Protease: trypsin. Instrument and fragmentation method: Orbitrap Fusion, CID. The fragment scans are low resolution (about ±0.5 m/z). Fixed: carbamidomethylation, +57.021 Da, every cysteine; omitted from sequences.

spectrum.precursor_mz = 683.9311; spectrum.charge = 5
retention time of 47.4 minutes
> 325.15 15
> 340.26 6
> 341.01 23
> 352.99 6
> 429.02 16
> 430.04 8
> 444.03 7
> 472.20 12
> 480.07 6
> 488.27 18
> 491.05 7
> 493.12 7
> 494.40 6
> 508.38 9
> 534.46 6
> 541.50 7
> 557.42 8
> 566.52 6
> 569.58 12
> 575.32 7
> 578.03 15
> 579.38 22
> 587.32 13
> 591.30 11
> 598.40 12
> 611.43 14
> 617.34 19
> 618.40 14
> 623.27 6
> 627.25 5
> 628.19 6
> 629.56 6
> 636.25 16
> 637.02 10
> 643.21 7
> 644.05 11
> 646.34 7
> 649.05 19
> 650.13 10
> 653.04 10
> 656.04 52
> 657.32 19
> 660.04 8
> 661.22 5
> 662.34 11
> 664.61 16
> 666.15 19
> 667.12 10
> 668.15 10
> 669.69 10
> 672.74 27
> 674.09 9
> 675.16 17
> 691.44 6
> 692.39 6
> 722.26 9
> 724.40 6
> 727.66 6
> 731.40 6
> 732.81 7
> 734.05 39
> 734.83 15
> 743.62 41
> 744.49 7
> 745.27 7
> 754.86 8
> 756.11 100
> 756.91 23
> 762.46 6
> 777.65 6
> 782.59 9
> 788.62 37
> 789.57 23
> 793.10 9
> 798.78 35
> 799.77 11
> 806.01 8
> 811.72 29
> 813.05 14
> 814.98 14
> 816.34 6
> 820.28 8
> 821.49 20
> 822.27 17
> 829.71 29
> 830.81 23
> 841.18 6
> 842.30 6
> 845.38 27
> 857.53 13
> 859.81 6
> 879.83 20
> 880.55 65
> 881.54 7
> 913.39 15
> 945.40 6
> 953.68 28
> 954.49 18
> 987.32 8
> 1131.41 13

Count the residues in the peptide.
It contains 31 residues.

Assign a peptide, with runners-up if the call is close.
GRRPPDSDVSAGDAEFYEGDHALKDIESPER (near certain)

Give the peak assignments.
488.27: y4
598.40: b12++
617.34: y5
656.04: b13++
662.34: b6-NH3
734.05: y13++
756.11: b15++
798.78: y14++
829.71: b16++
845.38: y7
953.68: y16++

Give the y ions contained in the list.
y4, y5, y7, y13, y14 and y16.